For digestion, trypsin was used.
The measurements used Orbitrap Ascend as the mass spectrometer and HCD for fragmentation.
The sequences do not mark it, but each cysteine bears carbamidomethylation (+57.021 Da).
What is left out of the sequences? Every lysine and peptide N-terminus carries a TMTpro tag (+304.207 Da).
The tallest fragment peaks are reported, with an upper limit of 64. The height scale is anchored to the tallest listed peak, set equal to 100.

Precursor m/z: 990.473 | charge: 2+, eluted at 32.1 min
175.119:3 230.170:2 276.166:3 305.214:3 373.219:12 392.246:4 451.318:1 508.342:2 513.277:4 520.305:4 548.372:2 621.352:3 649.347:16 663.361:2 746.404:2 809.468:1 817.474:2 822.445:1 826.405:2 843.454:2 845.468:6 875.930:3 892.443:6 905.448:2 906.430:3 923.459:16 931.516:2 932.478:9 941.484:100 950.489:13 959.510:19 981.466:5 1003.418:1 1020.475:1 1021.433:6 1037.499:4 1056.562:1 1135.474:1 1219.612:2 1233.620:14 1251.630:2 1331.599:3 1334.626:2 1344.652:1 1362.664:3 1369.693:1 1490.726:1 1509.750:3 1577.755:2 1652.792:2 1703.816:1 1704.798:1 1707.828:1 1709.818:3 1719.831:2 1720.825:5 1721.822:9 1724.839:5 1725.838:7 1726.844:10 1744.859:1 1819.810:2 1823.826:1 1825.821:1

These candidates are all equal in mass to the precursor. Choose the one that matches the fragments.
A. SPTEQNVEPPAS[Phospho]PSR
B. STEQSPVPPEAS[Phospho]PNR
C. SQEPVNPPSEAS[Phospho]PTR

SQEPVNPPSEAS[Phospho]PTR, candidate C. Matching the b and y ions to the spectrum gives 2 for A, 2 for B and 14 for C.

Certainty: high
Matched peaks: 175.119 y1; 276.166 y2; 305.214 intact tag; 373.219 y3; 392.246 b1; 513.277 y5-H3PO4; 520.305 b2; 621.352 a3; 649.347 b3; 746.404 b4; 817.474 a5; 826.405 y8-H3PO4; 845.468 b5; 923.459 y9-H3PO4; 931.516 a6; 941.484 p-H3PO4++; 959.510 b6; 981.466 p-H2O++; 1003.418 y9-H2O; 1021.433 y9; 1037.499 y10-H3PO4; 1056.562 b7; 1135.474 y10; 1233.620 y12-H3PO4; 1331.599 y12; 1362.664 y13-H3PO4; 1369.693 b10; 1490.726 y14-H3PO4; 1509.750 b12-H3PO4